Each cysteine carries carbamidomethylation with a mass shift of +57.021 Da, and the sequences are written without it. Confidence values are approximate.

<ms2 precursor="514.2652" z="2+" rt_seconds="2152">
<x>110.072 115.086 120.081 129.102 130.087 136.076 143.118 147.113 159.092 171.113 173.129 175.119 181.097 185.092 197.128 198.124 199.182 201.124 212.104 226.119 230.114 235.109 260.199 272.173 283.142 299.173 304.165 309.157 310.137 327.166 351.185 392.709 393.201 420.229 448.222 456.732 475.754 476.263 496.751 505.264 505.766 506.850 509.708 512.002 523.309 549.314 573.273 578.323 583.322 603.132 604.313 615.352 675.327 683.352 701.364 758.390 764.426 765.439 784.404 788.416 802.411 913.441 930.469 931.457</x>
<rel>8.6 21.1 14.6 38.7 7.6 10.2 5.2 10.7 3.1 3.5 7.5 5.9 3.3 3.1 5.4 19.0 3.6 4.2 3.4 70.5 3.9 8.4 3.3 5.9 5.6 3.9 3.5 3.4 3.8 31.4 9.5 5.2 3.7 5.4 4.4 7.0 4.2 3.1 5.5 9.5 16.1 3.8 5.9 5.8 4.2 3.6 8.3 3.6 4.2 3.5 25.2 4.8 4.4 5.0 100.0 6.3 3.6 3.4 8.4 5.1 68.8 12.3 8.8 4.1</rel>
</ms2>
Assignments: 147.113 (y1), 260.199 (y2), 420.229 (y3), 604.313 (y5), 701.364 (y6), 351.185 (y6^2), 802.411 (y7), 930.469 (y8), 226.119 (b2), 327.166 (b3), 129.102 (y1-H2O), 130.087 (y1-NH3), 683.352 (y6-H2O), 784.404 (y7-H2O), 392.709 (y7-H2O^2), 393.201 (y7-NH3^2), 913.441 (y8-NH3), 456.732 (y8-H2O^2), 309.157 (b3-H2O), 310.137 (b3-NH3), 198.124 (a2), 299.173 (a3), 505.264 (p-H2O^2), 185.092 (internal PS), 212.104 (internal QT-H2O), 230.114 (internal QT)
Candidates:
1) PQTPPSCLK (confidence 0.99)
Monoisotopic mass: 1026.5168 Da; Error: -0.9 ppm; Bonds covered: 7 of 8; Protein's organism: Homo sapiens; Observed mass: 1026.516 Da

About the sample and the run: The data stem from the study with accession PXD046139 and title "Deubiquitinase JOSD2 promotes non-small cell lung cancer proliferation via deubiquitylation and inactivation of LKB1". This one is from Homo sapiens. Conditions of this sample: material: cell lysate affinity pull-down. The digesting enzyme was trypsin. Run on Q Exactive Plus, fragmented with HCD.